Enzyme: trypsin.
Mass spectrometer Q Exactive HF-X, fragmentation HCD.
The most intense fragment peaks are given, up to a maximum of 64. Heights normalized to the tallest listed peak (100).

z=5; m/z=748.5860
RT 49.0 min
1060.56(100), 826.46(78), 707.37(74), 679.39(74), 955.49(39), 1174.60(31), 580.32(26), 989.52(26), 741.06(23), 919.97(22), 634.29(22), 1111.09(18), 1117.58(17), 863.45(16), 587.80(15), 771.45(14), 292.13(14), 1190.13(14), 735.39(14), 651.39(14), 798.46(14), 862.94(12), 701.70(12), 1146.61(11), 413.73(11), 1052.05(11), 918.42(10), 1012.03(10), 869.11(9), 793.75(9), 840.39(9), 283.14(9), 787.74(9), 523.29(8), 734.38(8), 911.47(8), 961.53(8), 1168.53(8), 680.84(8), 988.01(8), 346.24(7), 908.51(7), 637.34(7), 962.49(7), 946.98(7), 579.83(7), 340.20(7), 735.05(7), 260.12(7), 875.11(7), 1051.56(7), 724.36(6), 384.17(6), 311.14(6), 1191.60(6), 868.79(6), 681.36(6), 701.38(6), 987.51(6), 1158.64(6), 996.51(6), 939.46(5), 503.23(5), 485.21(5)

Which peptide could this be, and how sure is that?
{"RTPPAGVFYQGWSATPIANGSLGHDIHHPRGDAKK": "99%"}

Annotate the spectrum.
260.12: internal SAT | 283.14: internal FY-28 | 292.13: internal YQ | 311.14: internal FY | 340.20: b7^2+ | 346.24: y3 | 413.73: b8^2+ | 579.83: y10^2+ | 580.32: b6 | 587.80: b11^2+ | 637.34: y11^2+ | 651.39: a7 | 679.39: b7 | 680.84: b12^2+ | 707.37: y20^3+ | 724.36: b13^2+ | 734.38: y13^2+ | 741.06: y21^3+ | 771.45: y7 | 793.75: y23^3+ | 798.46: a8 | 826.46: b8 | 862.94: y16^2+ | 863.45: y16^2+ 13C | 908.51: y8 | 919.97: y17^2+ | 946.98: y18-17^2+ | 955.49: y18^2+ | 961.53: a9 | 989.52: b9 | 1012.03: y19^2+ | 1051.56: y20-18^2+ | 1052.05: y20-17^2+ | 1060.56: y20^2+ | 1111.09: y21^2+ | 1117.58: b10 | 1146.61: y22^2+ | 1158.64: y10 | 1174.60: b11 | 1190.13: y23^2+

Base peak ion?
m/z: 1060.56 | Ion: y20^2+ | Description: the last 20 residues (PIANGSLGHDIHHPRGDAKK), charge 2+

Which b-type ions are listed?
b6, b7, b8, b9, b10, b11, b12 and b13.